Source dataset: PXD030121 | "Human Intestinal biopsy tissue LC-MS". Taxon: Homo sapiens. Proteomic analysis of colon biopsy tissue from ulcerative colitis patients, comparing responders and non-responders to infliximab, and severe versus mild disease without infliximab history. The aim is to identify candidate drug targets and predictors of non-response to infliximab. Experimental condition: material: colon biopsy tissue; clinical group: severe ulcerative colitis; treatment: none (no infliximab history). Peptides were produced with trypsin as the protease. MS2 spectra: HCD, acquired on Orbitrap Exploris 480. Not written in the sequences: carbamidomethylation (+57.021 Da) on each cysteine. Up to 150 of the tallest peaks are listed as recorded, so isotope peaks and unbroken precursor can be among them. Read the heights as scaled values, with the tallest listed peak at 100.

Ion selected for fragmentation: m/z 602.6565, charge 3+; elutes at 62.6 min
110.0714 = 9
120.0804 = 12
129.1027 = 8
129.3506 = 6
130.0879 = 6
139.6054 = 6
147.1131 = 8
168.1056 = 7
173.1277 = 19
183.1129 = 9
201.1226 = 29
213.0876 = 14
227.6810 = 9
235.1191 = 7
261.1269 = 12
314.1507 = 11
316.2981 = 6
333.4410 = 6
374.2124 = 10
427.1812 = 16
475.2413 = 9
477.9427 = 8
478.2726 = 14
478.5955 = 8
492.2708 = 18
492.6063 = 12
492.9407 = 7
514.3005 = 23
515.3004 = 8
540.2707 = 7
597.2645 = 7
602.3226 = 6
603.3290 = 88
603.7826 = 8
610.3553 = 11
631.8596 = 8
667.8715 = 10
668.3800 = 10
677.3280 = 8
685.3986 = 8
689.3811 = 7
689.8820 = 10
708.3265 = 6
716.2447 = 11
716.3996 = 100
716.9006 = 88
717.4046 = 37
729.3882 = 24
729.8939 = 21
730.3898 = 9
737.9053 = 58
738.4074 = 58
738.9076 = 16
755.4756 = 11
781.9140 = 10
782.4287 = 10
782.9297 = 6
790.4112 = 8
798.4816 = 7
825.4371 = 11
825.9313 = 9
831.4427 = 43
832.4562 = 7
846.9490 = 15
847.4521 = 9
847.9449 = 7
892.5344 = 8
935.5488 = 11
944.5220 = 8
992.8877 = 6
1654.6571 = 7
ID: ISMPDVDLHLK(+43.01)GPNVK, 90%
Formula: C79H132N22O24S; Calculated monoisotopic mass: 1804.9506 Da; Explained intensity: 42%; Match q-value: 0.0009; Protein: Neuroblast differentiation-associated protein AHNAK (AHNAK, Q09666); Protein positions: 818-833; Residues whose order the peaks leave open: V6-L8, G12-V15
Labelled peaks: imm(H) (110.0714), y1-H2O (129.1027), y1-NH3 (130.0879), y1 (147.1131), a2 (173.1277), b2-H2O (183.1129), b2 (201.1226), b3-H2O (314.1507), int. PDVD (427.1812), y13^3+ (492.2708), y13^3+ iso1 (492.6063), y13^3+ iso2 (492.9407), y5 (514.3005), y5 iso1 (515.3004), int. PDVDL (540.2707), y11^2+ (631.8596), y6-NH3 (668.3800), int. PDVDLH (677.3280), y6 (685.3986), y12^2+ (689.3811), y12^2+ iso1 (689.8820), y13-NH3^2+ (729.3882), y13-NH3^2+ iso1 (729.8939), y13-NH3^2+ iso2 (730.3898), y13^2+ (737.9053), y13^2+ iso1 (738.4074), y13^2+ iso2 (738.9076), y7 (798.4816), y15^2+ (846.9490), y15^2+ iso1 (847.4521), y8 (935.5488)